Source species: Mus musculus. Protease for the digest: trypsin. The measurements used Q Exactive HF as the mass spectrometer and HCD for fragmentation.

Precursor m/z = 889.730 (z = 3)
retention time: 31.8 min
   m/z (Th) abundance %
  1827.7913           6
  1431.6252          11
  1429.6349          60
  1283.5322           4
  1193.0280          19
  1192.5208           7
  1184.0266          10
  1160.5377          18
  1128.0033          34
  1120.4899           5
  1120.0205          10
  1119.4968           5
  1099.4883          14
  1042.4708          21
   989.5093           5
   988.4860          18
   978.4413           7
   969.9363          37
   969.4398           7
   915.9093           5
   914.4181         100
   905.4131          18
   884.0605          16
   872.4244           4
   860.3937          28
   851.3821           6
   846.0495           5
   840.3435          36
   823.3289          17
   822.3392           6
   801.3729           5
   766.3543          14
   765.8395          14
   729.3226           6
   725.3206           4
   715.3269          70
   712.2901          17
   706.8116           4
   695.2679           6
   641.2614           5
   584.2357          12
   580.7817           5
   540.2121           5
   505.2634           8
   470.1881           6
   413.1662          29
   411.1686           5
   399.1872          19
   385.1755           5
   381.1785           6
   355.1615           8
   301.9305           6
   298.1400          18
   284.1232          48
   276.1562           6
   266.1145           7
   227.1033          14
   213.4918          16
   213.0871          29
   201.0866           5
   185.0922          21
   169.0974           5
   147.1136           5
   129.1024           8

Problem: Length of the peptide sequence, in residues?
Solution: It has 26 residues.

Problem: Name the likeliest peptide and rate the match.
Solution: DPAEGNGAQPEATPGDGDKPEETQEK, 99%

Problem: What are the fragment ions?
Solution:
129.10 → y_1-H2O
147.11 → y_1
169.10 → PA internal
185.09 → a_2
201.09 → AE internal
213.09 → b_2
227.10 → PE internal
266.11 → b_3-H2O
276.16 → y_2
284.12 → b_3
298.14 → PAE internal
355.16 → QPE internal
399.19 → PEAT internal
413.17 → b_4
470.19 → b_5
505.26 → y_4
580.78 → y_10²⁺
584.24 → b_6
641.26 → b_7
695.27 → b_8-NH3
706.81 → y_13-NH3²⁺
712.29 → b_8
715.33 → y_13²⁺
765.84 → y_14²⁺
801.37 → y_15²⁺
822.34 → b_9-H2O
823.33 → b_9-NH3
840.34 → b_9
851.38 → y_25³⁺
860.39 → y_7
884.06 → precursor-NH3³⁺
905.41 → y_17-H2O²⁺
914.42 → y_17²⁺
969.44 → y_18-H2O²⁺
969.94 → y_18-NH3²⁺
978.44 → y_18²⁺
988.49 → y_8
1042.47 → y_20²⁺
1099.49 → y_21²⁺
1119.50 → y_22-NH3²⁺
1128.00 → y_22²⁺
1160.54 → y_10
1184.03 → y_23-NH3²⁺
1192.52 → y_23²⁺
1193.03 → y_23²⁺ 13C
1429.63 → y_13
1827.79 → y_17